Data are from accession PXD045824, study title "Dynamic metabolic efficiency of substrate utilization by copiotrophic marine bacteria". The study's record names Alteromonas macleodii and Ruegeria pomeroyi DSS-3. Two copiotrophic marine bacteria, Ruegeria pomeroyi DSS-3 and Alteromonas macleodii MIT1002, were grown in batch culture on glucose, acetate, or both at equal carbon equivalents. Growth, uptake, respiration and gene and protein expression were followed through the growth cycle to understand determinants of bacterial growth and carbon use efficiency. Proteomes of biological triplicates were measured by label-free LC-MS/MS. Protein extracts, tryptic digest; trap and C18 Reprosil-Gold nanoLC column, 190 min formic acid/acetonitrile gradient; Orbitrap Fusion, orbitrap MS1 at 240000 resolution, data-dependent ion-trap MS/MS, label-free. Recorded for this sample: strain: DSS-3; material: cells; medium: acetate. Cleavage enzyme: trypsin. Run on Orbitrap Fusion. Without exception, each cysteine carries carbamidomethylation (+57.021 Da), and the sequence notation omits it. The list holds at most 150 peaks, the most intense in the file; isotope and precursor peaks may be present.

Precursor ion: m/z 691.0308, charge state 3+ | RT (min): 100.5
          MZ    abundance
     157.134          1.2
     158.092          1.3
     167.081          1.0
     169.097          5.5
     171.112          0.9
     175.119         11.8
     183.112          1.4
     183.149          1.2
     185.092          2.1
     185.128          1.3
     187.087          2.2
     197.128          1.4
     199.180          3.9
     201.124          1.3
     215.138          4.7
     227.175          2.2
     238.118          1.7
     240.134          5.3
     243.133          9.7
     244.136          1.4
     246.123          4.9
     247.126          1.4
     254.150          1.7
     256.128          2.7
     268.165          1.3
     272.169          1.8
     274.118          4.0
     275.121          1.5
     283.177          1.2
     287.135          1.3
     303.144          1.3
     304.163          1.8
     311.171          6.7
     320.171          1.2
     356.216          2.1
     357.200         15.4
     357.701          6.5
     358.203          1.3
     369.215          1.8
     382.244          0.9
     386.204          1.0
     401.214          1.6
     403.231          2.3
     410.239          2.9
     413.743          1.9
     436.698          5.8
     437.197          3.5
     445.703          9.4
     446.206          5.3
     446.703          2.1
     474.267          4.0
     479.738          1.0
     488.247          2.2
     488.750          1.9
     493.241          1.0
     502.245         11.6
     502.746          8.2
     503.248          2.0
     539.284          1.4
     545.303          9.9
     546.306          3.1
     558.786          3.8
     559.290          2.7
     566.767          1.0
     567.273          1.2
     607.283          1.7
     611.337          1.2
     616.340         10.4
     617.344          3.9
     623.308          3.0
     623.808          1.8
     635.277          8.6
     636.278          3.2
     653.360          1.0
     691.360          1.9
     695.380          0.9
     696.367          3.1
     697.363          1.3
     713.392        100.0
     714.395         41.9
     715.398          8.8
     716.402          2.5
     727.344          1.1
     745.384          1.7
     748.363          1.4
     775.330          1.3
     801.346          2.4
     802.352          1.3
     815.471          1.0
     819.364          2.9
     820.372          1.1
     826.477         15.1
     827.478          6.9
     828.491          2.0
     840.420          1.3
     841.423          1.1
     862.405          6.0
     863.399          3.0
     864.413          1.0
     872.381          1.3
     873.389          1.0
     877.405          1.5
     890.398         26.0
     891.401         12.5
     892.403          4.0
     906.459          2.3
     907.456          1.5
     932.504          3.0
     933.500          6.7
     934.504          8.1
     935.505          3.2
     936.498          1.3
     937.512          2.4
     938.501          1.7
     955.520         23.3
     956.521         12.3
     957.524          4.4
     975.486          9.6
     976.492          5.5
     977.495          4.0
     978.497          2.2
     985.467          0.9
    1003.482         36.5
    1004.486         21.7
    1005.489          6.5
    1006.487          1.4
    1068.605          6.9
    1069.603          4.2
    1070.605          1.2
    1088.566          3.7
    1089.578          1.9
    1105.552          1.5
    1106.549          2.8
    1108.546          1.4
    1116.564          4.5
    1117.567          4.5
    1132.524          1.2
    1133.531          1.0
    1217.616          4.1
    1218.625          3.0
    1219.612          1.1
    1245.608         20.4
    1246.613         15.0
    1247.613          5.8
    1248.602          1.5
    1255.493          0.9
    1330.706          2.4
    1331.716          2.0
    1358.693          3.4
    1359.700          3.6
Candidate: YREGEPSALIELPAAAVER - very high, 99%
Modifications: none | Formula: C91H147N25O30 | Error: -1.9 ppm | Intensity explained: 88% | Cleavages seen: 14 of 18 | Taxon: Ruegeria pomeroyi | Neutral mass: 2070.071 Da | Order not fixed by the main ion series: Y1-R2, E3-E5, P6-S7
Matched peaks: y1 at 175.119, y2 at 304.163, y3 at 403.231, y4 at 474.267, y5 at 545.303, y6 at 616.340, y7 at 713.392, y7++ at 357.200, y8 at 826.477, y8++ at 413.743, y9 at 955.520, y10 at 1068.605, b2 at 320.171, b5 at 635.277, b7 at 819.364, b8 at 890.398, b8++ at 445.703, b9 at 1003.482, b9++ at 502.245, b10 at 1116.564, b10++ at 558.786, b11 at 1245.608, b11++ at 623.308, b12 at 1358.693, y1-NH3 at 158.092, y2-NH3 at 287.135, y3-NH3 at 386.204, y7-H2O at 695.380, y7-NH3 at 696.367, y9-H2O at 937.512, y9-NH3 at 938.501, b2-NH3 at 303.144, b7-H2O at 801.346, b8-H2O at 872.381, b8-H2O++ at 436.698, b9-H2O at 985.467, b9-H2O++ at 493.241, a5 at 607.283, a8 at 862.405, a9 at 975.486, a10 at 1088.566, a11 at 1217.616, a12 at 1330.706, internal AL-CO at 157.134, internal PS-H2O at 167.081, internal PA at 169.097, internal AV at 171.112, internal PS at 185.092, internal AL at 185.128, internal LI-CO at 199.180, internal IE-CO at 215.138, internal LI at 227.175, internal PSA-H2O at 238.118, internal PAA at 240.134, internal IE at 243.133, internal PSA at 256.128, internal PAAA at 311.171, internal LIE at 356.216, internal PSAL at 369.215, internal PAAAV at 410.239, internal PAAAVE at 539.284, internal PSALIE at 611.337, internal IE iso1 at 244.136, y7++ iso1 at 357.701, y7++ iso2 at 358.203, b8-H2O++ iso1 at 437.197, b8++ iso1 at 446.206, b8++ iso2 at 446.703, b9++ iso1 at 502.746, b9++ iso2 at 503.248, y5 iso1 at 546.306, b10++ iso1 at 559.290, y6 iso1 at 617.344, b11++ iso1 at 623.808, b5 iso1 at 636.278, y7 iso1 at 714.395, y7 iso2 at 715.398, y7 iso3 at 716.402, b7-H2O iso1 at 802.352, b7 iso1 at 820.372, y8 iso1 at 827.478, b8-H2O iso1 at 873.389, b8 iso1 at 891.401, b8 iso2 at 892.403, y9 iso1 at 956.521, y9 iso2 at 957.524, a9 iso1 at 976.492, a9 iso2 at 977.495, a9 iso3 at 978.497, b9 iso1 at 1004.486, b9 iso2 at 1005.489, b9 iso3 at 1006.487, y10 iso1 at 1069.603, y10 iso2 at 1070.605, a10 iso1 at 1089.578, b10 iso1 at 1117.567, a11 iso1 at 1218.625, b11 iso1 at 1246.613, b11 iso2 at 1247.613, a12 iso1 at 1331.716, b12 iso1 at 1359.700